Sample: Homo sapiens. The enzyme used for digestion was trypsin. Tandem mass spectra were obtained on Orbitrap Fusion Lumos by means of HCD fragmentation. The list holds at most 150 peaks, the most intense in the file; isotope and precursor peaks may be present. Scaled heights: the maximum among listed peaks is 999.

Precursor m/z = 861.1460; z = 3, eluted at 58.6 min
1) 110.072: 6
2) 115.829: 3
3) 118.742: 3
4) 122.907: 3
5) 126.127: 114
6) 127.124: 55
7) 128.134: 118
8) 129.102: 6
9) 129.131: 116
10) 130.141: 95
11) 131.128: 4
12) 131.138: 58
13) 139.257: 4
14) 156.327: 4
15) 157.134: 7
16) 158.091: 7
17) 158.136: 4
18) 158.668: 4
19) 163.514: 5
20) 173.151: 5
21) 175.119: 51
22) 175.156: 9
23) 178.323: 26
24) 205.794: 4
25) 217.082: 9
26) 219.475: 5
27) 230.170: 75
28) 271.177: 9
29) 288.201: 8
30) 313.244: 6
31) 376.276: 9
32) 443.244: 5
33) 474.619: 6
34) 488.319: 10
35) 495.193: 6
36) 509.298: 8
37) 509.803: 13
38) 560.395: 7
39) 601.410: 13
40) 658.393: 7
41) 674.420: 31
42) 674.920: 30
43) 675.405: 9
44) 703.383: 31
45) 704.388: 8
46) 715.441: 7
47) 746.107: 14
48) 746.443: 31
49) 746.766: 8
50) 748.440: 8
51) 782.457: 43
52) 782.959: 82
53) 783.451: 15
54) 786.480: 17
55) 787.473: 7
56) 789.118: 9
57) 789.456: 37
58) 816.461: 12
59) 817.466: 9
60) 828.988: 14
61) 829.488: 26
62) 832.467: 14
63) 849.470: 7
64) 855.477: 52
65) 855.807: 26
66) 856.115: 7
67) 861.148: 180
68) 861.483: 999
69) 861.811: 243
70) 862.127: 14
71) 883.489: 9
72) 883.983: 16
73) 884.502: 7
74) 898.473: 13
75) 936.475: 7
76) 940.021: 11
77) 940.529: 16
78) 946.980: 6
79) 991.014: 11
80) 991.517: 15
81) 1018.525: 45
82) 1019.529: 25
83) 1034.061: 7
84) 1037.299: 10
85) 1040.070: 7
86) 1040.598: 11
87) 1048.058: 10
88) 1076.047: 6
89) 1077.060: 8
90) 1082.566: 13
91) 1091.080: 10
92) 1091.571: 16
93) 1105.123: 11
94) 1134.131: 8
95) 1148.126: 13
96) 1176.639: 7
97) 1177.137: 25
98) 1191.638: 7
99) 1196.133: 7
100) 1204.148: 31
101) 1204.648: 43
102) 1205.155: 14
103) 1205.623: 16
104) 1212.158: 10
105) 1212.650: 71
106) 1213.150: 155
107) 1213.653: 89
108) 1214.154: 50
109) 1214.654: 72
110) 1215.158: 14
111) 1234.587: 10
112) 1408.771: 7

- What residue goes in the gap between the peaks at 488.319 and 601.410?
  The match is leucine or isoleucine (L/I): gap 113.091, residue mass 113.084.

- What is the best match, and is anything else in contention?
  SEEK(tmt)ISDSEGFK(tmt)ANLSLLR, high, 99%

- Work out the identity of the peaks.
  tag reporter: 126.13
tag reporter: 127.12
tag reporter: 128.13
tag reporter: 129.13
tag reporter: 130.14
tag reporter: 131.14
y1-NH3: 158.09
y1: 175.12
b2: 217.08
whole tag: 230.17
y2-NH3: 271.18
y2: 288.20
b6-H2O²⁺: 443.24
y4: 488.32
y5: 601.41
y10²⁺: 674.42
y10²⁺ 13C: 674.92
b4: 703.38
b4 13C: 704.39
y6: 715.44
y16³⁺: 746.11
y16³⁺ 13C: 746.44
y12²⁺: 782.46
y7: 786.48
y17³⁺: 789.12
b5: 816.46
b5 13C: 817.47
precursor-NH3³⁺: 855.48
precursor-NH3³⁺ 13C: 855.81
precursor³⁺: 861.15
y14²⁺: 883.49
y14²⁺ 13C: 883.98
b12²⁺: 898.47
y15²⁺: 940.02
y15²⁺ 13C: 940.53
b14²⁺: 991.01
b14²⁺ 13C: 991.52
b7: 1018.53
b7 13C: 1019.53
b16-NH3²⁺: 1082.57
b16²⁺: 1091.08
b18²⁺: 1204.15
b18²⁺ 13C: 1204.65
b18²⁺ 13C2: 1205.16
b9: 1234.59